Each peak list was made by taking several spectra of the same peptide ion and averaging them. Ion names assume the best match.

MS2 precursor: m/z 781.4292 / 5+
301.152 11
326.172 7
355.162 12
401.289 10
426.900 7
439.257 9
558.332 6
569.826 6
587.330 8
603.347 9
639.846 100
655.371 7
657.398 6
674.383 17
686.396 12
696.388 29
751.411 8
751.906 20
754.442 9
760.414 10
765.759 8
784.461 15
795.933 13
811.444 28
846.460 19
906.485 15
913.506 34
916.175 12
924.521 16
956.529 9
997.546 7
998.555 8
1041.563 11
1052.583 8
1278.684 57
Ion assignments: 401.289 = y3 +LLR | 603.347 = y5 +SD | 674.383 = y6 +A | 811.444 = y7 +H | 924.521 = y8 +L | 1052.583 = y9 +Q | 1278.684 = y11 +PE | 639.846 = y11++ | 426.900 = y11+++ | 696.388 = y12++ +L | 760.414 = y13++ +Q | 795.933 = y14++ +A | 846.460 = y15++ +T | 916.175 = y25+++ | 997.546 = y27+++ +PF | 326.172 = b3 +VPE | 439.257 = b4 +L | 784.461 = b7 +FVV | 913.506 = b8 +E | 751.411 = y13-H2O++ | 751.906 = y13-NH3++ | 301.152 = internal TAQ | 355.162 = internal PEQ | 655.371 = internal PAVHHL
Putative IDs:
* VPELFVVEPFPAVHHLVSTITAQLPEQLHASDLLR (prob. 99%)
Calculated mass: 3902.1094 Da
Protein match: Aminodeoxychorismate synthase component 1 (pabB, P05041)
Residues: 325-359
Species: Escherichia coli

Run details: Sample: Escherichia coli. Peptides were fragmented with HCD.